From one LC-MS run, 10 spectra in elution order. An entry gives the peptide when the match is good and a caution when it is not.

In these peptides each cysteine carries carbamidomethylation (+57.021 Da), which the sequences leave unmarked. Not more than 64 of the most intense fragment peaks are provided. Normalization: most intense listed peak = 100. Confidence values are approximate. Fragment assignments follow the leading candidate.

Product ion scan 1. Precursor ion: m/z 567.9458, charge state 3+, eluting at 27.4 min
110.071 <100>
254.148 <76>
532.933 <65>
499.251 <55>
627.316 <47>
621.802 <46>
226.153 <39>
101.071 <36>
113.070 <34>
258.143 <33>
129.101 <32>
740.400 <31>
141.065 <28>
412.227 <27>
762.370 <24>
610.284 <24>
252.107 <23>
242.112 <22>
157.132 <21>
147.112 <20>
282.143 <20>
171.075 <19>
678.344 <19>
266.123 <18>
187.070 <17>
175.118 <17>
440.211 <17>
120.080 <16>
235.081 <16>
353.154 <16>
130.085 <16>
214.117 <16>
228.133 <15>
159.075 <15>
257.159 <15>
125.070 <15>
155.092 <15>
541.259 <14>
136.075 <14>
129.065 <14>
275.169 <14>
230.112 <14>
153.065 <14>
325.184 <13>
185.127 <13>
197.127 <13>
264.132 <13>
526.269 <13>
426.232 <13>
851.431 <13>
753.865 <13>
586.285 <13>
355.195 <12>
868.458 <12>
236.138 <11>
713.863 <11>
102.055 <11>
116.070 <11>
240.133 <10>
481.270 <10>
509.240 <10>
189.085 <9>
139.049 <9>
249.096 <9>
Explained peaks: none
Proposed peptide: no confident match

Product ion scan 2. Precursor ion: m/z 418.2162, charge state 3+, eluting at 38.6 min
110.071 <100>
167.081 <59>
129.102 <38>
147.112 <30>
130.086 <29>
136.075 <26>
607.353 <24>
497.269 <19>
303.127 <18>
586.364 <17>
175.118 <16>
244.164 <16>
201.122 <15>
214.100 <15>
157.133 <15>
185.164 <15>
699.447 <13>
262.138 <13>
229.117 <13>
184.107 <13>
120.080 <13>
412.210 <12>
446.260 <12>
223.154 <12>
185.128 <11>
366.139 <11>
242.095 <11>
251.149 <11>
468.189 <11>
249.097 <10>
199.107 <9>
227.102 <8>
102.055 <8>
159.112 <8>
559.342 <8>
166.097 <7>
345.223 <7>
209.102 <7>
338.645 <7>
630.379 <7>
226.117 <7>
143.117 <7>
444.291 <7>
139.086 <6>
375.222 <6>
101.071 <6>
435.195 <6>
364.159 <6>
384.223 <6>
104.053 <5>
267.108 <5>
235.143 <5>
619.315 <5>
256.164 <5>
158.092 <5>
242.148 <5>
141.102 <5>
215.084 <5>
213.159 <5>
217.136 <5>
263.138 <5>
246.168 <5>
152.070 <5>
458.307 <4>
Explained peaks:
- 101.071: a1
- 102.055: immonium E
- 104.053: immonium M
- 110.071: immonium H
- 129.102: y1-H2O
- 130.086: y1-NH3
- 147.112: y1
- 242.095: b2-H2O
- 256.164: int AIA
- 262.138: y2
- 303.127: b5-H2O²⁺
- 338.645: b6-H2O²⁺
- 364.159: int PEH
- 375.222: y3
- 384.223: y7²⁺
- 412.210: p-H2O³⁺
- 435.195: int PEHA
- 446.260: y4
- 468.189: b4-H2O
- 497.269: y9²⁺
- 559.342: y5
- 619.315: int PEHAIA
- 630.379: y6
Proposed peptide: QMPEHAIALDK (0.99)

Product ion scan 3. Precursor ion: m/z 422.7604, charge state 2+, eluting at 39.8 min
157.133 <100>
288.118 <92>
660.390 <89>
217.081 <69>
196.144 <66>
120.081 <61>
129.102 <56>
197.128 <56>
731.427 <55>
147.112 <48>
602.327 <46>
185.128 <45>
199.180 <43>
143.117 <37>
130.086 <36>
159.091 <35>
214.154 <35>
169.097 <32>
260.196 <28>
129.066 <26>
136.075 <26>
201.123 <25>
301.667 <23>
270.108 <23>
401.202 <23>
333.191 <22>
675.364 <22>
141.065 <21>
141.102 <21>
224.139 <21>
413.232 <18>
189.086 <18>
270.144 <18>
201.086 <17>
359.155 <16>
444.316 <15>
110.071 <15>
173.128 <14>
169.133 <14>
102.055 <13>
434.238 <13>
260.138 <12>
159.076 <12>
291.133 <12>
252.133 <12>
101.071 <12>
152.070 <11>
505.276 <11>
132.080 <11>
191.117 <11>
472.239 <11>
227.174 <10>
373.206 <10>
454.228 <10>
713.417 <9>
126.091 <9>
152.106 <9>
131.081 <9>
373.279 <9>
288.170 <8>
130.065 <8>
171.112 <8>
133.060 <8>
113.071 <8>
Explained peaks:
- 102.055: immonium E
- 129.102: y1-H2O
- 130.086: y1-NH3
- 131.081: a2
- 141.065: b2-H2O
- 147.112: y1
- 159.076: b2
- 260.196: y2
- 270.108: b3-H2O
- 288.118: b3
- 373.206: a4
- 401.202: b4
- 444.316: y4
Proposed peptide: TGEIIALK (0.75)

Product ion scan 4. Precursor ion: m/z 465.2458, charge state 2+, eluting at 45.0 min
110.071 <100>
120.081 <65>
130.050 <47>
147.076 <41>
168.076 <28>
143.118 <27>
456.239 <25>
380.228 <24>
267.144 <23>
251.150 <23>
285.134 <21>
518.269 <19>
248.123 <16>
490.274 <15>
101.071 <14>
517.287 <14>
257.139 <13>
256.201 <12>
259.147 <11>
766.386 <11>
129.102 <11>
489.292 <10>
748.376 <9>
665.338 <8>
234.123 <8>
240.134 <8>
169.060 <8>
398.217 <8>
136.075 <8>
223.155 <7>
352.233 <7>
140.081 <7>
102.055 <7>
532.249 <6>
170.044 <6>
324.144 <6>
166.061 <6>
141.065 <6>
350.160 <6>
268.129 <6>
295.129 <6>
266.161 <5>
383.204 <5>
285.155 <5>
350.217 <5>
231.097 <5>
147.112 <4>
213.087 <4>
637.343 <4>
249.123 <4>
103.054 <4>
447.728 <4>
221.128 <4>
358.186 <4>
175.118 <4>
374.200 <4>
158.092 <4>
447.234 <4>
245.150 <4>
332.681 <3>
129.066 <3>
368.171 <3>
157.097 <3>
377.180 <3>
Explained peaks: none
Proposed peptide: unidentified

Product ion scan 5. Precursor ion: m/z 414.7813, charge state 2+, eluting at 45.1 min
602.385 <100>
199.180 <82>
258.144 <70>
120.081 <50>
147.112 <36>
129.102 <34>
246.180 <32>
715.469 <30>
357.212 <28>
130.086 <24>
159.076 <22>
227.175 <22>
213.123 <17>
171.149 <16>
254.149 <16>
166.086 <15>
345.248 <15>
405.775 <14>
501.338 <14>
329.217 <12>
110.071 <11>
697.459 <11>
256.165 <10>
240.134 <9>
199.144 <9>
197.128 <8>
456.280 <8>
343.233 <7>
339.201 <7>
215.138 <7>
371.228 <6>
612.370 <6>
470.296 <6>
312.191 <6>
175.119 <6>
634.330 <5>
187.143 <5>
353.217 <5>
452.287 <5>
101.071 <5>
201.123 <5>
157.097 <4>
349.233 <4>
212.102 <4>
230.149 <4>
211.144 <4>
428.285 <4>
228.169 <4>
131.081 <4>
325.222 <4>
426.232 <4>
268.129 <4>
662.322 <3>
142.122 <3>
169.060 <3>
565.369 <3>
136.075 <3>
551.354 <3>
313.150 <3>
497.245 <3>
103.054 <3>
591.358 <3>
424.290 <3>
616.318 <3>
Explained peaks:
- 129.102: y1-H2O
- 130.086: y1-NH3
- 131.081: int TG-CO
- 147.112: y1
- 157.097: int GV
- 159.076: int TG
- 171.149: int VV-CO
- 187.143: int LT-CO
- 197.128: int LT-H2O
- 199.144: int VV
- 199.180: a2
- 215.138: int LT
- 227.175: b2
- 228.169: y2-H2O
- 240.134: int TGV-H2O
- 246.180: y2
- 256.165: int GVV
- 258.144: int TGV
- 345.248: y3
- 349.233: y7-H2O²⁺
- 357.212: int TGVV
- 371.228: int LTGV
- 405.775: p-H2O²⁺
- 501.338: y5
- 565.369: b6-H2O
- 602.385: y6
- 697.459: y7-H2O
- 715.469: y7
Proposed peptide: ILTGVVVK (0.95)

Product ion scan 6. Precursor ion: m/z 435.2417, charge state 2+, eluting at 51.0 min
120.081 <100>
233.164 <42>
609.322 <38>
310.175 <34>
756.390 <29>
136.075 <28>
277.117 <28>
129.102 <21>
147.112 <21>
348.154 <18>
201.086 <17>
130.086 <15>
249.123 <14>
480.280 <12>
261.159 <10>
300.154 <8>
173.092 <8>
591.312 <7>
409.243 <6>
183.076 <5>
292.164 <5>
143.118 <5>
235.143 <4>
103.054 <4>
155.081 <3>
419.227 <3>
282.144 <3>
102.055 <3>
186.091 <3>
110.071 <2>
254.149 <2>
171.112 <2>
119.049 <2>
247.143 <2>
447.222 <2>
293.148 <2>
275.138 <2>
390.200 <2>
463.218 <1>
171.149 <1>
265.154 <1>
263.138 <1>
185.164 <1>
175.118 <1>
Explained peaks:
- 102.055: immonium E
- 120.081: immonium F
- 129.102: y1-H2O
- 130.086: y1-NH3
- 136.075: immonium Y
- 143.118: int AV-CO
- 147.112: y1
- 171.112: int AV
- 173.092: int EA-CO
- 183.076: int EA-H2O
- 201.086: int EA
- 233.164: a2
- 235.143: int VY-CO
- 249.123: int FE-CO
- 261.159: b2
- 263.138: int VY
- 277.117: int FE
- 282.144: int EAV-H2O
- 292.164: y2-H2O
- 293.148: y2-NH3
- 300.154: int EAV
- 310.175: y2
- 348.154: int FEA
- 390.200: b3
- 409.243: y3
- 447.222: int FEAV
- 463.218: int EAVY
- 480.280: y4
- 591.312: y5-H2O
- 609.322: y5
- 756.390: y6
Proposed peptide: LFEAVYK (0.98)

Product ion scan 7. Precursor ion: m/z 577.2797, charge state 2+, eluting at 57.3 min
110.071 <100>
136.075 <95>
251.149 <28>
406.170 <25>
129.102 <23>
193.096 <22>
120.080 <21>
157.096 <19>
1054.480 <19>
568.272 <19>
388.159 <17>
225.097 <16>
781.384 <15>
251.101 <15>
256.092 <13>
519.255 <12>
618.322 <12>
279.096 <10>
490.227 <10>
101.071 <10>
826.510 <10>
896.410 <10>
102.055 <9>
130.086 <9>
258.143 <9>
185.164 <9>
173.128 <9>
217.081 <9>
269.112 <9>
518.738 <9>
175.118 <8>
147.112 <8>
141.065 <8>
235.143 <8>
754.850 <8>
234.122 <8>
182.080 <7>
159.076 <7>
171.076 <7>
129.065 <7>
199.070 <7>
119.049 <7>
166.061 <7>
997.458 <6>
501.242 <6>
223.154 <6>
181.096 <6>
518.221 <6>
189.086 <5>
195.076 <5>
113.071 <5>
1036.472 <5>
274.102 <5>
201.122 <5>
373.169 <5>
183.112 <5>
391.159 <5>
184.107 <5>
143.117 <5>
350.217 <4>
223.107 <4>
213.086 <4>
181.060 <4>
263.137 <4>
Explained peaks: none
Proposed peptide: unassigned

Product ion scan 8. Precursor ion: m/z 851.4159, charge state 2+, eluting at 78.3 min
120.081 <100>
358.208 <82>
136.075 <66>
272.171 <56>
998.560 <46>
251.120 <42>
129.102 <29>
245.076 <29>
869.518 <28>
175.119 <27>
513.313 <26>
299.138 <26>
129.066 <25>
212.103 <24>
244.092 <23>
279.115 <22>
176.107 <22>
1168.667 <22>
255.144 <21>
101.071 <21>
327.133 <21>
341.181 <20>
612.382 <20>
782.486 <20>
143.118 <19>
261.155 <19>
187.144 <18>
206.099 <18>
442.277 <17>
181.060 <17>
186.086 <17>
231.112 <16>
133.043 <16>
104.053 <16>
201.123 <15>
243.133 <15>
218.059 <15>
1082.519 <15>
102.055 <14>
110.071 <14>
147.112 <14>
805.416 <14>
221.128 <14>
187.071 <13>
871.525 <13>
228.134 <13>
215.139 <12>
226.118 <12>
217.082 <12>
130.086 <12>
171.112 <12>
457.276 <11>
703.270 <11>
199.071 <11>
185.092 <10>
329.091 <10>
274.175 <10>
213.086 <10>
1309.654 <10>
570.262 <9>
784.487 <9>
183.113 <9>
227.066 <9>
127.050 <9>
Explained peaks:
- 101.071: a2
- 102.055: immonium E
- 129.066: b2
- 133.043: immonium C(cam)
- 175.119: y1
- 228.134: int VAG
- 244.092: b3
- 255.144: y2-NH3
- 272.171: y2
- 442.277: y4
- 513.313: y5
- 612.382: y6
- 703.270: b7
- 782.486: y8
- 869.518: y9
- 998.560: y10
- 1168.667: y12
Proposed peptide: GADECGIESGIVAGIPR at M+1 (0.90)

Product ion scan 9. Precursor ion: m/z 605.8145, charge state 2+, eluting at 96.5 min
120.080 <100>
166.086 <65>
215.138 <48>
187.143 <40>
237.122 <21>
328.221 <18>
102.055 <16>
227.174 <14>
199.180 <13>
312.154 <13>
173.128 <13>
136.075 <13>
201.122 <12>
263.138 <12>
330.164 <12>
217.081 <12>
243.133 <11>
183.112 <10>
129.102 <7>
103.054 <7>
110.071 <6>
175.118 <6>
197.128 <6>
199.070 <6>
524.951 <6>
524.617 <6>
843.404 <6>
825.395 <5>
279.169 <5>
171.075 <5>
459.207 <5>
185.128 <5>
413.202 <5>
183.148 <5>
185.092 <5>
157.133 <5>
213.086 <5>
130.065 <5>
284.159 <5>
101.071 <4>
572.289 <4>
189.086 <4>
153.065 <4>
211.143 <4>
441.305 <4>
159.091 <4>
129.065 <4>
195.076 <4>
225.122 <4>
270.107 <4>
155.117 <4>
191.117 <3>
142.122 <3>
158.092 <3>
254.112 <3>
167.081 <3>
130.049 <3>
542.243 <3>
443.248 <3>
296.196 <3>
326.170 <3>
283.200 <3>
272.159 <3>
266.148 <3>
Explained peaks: none
Proposed peptide: no confident match

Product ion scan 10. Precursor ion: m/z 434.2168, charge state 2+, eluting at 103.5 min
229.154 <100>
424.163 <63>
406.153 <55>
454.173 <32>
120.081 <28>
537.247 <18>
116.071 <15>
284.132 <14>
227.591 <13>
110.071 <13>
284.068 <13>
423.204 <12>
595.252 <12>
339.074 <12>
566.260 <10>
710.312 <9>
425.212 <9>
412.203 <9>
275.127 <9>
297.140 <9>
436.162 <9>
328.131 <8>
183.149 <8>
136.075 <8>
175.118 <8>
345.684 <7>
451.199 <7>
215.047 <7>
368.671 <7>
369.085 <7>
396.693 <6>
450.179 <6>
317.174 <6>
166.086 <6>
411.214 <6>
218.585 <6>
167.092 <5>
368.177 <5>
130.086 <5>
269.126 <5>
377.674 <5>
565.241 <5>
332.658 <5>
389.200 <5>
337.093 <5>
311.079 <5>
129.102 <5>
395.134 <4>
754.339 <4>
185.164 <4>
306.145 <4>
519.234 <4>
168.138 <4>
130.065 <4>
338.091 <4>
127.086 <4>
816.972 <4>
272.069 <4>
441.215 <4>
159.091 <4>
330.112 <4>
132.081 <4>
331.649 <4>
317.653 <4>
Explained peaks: none
Proposed peptide: unidentified

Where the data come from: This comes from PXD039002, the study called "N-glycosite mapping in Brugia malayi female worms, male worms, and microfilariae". Source species: Brugia malayi. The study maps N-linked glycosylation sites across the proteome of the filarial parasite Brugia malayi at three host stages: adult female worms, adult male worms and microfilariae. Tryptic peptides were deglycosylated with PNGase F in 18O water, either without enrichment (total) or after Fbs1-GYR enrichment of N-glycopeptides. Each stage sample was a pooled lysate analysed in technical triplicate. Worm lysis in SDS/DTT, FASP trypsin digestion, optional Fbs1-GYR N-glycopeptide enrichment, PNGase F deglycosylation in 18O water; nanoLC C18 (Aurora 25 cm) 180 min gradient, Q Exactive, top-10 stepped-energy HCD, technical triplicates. Recorded for this sample: material: microfilariae; time: microfilariae; treatment: PNGase F deglycosylation in 18O water; extract: total tryptic peptides (no enrichment). Peptides were produced with trypsin as the protease. The mass spectrometer used was Q Exactive, with HCD as the fragmentation method.